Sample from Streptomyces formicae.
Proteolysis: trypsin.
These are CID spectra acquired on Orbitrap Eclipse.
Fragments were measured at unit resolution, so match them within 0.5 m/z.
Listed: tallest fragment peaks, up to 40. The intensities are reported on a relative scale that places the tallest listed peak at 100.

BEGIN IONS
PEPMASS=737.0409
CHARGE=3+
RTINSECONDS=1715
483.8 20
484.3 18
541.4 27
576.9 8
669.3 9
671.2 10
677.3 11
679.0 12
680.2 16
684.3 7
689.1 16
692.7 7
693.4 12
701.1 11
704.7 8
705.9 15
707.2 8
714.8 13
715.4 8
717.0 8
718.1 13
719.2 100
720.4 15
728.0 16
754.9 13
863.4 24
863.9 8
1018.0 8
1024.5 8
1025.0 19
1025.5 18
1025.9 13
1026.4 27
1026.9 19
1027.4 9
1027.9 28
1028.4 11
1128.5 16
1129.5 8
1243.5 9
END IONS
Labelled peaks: 484.3 -> y4 | 1128.5 -> y11 | 1243.5 -> y12 +D | 680.2 -> y13(2+) +D | 483.8 -> b3(2+) +[TMTpro]-K[TMTpro]ND | 541.4 -> b4(2+) +D | 576.9 -> b5(2+) +A | 863.4 -> b11(2+) | 1018.0 -> b14(2+) +THA | 689.1 -> b8-H2O(2+) | 669.3 -> b7(2+) or y6-NH3 | 1129.5 -> y11+i
Best candidate: [TMTpro]-K[TMTpro]NDDAGQGESDTHAR
Conf.: 0.99
Monoisotopic mass: 2208.1016 Da
Precursor error: -0.3 ppm
Species: Streptomyces formicae
Measured neutral mass: 2208.101 Da